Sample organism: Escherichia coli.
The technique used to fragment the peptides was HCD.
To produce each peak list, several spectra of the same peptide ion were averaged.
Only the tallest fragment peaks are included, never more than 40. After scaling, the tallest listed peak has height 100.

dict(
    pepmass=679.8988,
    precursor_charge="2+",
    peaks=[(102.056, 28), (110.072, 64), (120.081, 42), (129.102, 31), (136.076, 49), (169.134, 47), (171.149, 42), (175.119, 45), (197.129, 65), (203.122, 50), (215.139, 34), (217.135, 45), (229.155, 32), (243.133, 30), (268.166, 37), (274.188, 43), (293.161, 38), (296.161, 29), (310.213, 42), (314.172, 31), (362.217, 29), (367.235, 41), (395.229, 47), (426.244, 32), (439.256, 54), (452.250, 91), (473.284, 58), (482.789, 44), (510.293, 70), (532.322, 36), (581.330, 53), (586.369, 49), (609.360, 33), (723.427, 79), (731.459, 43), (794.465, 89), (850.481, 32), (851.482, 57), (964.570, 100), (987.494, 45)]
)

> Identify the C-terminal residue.
Arginine (R).

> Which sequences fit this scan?
E[Glu->pyro-Glu]ALVGLAHIAVQR [99%]

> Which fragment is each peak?
110.07,immonium H
175.12,y1
268.17,a3
296.16,b3
362.22,y6++
367.24,a4
395.23,b4
452.25,b5
473.28,y4
482.79,y9++
532.32,y10++
586.37,y5
723.43,y6
794.47,y7
964.57,y9

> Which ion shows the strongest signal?
You are looking at y9 at m/z 964.570, which corresponds to the last 9 residues (GLAHIAVQR), charge 1+.

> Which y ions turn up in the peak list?
y1, y4, y5, y6, y7, y9 and y10.

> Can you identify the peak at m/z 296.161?
mz=296.161; ion=b3; description=the first 3 residues (EAL), charge 1+

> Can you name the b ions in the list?
b3, b4 and b5.